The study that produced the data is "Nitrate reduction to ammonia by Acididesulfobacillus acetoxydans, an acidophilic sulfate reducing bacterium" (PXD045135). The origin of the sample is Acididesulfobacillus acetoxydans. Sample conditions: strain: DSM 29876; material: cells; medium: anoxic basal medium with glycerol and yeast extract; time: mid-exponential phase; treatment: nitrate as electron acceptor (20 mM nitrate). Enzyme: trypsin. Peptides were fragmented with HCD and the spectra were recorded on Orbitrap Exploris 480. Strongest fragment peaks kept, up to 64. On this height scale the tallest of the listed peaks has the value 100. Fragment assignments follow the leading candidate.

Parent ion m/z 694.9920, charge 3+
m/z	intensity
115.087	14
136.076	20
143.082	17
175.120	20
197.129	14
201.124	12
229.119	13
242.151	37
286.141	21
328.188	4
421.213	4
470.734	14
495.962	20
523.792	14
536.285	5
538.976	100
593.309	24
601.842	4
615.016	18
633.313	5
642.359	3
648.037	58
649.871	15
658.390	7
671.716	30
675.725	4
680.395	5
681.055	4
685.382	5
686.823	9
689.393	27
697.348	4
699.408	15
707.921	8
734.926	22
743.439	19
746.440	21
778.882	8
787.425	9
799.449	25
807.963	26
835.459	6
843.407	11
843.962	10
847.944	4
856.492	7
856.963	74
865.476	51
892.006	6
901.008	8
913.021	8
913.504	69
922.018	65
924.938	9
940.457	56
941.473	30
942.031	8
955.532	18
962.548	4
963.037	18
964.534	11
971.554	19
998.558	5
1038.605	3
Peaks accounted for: 175.120 [y1 +R] | 633.313 [y12^2+] | 697.348 [y13^2+ +Q] | 778.882 [y14^2+ +Y] | 843.407 [y15^2+ +E] | 924.938 [y16^2+ +Y] | 136.076 [immonium Y]
Candidate peptides:
1. YAYEYQVTGEAFSGGERR [probable, 90%]
Elemental formula: C92H131N25O31 | Theoretical neutral mass: 2081.9443 Da | Precursor error: +4.7 ppm | Intensity explained: 6% | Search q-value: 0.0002 | Source protein: NADH-quinone oxidoreductase subunit G 2 (DEACI_0614, A0A8S0VWC8) | Position in protein: 114-131 | Species: Acididesulfobacillus acetoxydans | Neutral mass: 2081.954 Da